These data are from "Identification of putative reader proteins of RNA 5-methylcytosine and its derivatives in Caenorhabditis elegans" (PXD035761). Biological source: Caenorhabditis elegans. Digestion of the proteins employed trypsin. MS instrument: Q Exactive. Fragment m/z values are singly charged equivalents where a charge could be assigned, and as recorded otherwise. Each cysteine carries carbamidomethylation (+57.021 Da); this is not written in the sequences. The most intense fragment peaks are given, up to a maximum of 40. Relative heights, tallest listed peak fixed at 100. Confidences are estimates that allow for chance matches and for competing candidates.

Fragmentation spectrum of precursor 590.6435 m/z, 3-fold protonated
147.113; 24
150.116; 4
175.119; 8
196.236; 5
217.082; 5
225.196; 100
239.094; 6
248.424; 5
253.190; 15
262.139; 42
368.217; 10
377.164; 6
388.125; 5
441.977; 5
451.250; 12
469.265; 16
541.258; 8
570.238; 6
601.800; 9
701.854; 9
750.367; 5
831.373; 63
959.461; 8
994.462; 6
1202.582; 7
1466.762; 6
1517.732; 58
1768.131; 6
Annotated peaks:
147.113	y1 +K
262.139	y2 +D
377.164	y3 +D
831.373	y7
959.461	y8 +K
1202.582	y11 +SGV
601.800	y11++
701.854	y13++ +TV
1517.732	y14 +D
253.190	b2 +[Delta:H(2)C(2)]-LL
368.217	b3 +D
469.265	b4 +T
750.367	y14-H2O++
451.250	b4-H2O
225.196	a2
217.082	internal DT
570.238	internal PDELD
Hits:
1. [Delta:H(2)C(2)]-LLDTVSGVKPDELDDK, probability 85%
2. another sequence or form, probability 15%
Mods: an acetaldehyde adduct on the N-terminus | Calculated monoisotopic mass: 1768.9095 Da | Intensity explained: 86% | Backbone bonds with an ion: 9 of 15 | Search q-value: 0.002 | From protein: Nuclear anchorage protein 1 (anc-1, Q9N4M4) | Species: Caenorhabditis elegans | Precursor neutral mass: 1768.909 Da